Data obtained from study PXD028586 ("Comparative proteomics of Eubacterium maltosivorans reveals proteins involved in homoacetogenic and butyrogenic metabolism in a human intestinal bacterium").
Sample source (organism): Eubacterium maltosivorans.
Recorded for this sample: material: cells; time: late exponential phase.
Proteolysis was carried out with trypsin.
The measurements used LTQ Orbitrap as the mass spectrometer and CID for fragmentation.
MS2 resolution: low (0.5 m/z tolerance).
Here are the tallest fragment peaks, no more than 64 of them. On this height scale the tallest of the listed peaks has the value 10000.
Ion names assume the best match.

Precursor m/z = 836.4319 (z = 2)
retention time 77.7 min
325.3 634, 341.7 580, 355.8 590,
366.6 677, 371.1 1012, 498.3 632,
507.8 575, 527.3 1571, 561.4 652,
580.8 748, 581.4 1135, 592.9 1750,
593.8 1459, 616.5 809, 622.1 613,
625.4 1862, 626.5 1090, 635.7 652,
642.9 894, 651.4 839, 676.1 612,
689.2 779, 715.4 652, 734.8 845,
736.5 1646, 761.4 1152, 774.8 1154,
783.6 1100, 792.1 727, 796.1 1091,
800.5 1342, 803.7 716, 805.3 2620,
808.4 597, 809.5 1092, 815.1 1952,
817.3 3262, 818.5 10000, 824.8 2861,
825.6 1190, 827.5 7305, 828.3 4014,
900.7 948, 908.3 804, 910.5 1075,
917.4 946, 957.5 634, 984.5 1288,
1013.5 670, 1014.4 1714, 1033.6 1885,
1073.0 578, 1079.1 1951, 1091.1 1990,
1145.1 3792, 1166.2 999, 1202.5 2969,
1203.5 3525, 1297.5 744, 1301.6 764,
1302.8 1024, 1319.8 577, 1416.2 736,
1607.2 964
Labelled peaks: 581.4 -> y5+, 957.5 -> y9+, 1014.4 -> y10+ +G, 507.8 -> y10++, 1202.5 -> y12+ +GM, 1301.6 -> y13+ +V, 651.4 -> y13++, 736.5 -> y15++ +GI, 371.1 -> b4+, 527.3 -> b6+ +VG, 715.4 -> b8+ +MG, 592.9 -> y12-H2O++, 827.5 -> p-H2O++
Best hit: EAGIVGMGGATFPTHVK
Probability correct: 99%
Other possibilities: none
PTMs: none | Chemical formula: C74H118N20O22S | From protein: Ion-translocating oxidoreductase complex subunit C (rnfC, A0A4P9C7T1) | Protein positions: 135-151 | Species: Eubacterium maltosivorans | Order taken from the database: E1-A2, G3-I4, G9-F12, P13-K17